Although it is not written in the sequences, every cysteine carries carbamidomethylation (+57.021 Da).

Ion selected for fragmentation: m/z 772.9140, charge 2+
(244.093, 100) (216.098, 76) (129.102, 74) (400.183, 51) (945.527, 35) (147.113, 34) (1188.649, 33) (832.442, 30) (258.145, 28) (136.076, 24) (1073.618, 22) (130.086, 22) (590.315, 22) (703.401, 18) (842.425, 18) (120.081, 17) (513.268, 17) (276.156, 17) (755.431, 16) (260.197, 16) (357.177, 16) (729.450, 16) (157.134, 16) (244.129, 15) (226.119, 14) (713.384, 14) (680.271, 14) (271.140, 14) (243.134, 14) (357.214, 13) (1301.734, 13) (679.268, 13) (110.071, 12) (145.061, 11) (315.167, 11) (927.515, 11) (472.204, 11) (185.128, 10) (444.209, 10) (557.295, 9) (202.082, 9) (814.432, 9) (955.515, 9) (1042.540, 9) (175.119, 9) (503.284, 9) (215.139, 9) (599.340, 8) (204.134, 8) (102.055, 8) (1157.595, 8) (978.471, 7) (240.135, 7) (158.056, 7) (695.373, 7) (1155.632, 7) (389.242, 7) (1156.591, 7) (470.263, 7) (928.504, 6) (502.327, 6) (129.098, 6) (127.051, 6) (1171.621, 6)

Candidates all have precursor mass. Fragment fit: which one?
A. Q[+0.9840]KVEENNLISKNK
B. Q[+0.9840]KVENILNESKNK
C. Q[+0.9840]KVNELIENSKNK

C. Per candidate, the matched b and y ions number 6 for A, 9 for B and 11 for C.

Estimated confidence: 90%
Fragment ions: a1 102.055, y1-H2O 129.102, y1-NH3 130.086, y1 147.113, b2-H2O 240.135, y2-NH3 244.129, b2 258.145, internal NEL 357.177, b3 357.214, y3 389.242, internal IENS 444.209, internal NELI 470.263, y5 590.315, b6-H2O 695.373, b6 713.384, y7-H2O 814.432, y7 832.442, y8-H2O 927.515, y8-NH3 928.504, y8 945.527, b8 955.515, b10 1156.591, b10 isotope 1157.595, y10-NH3 1171.621, y10 1188.649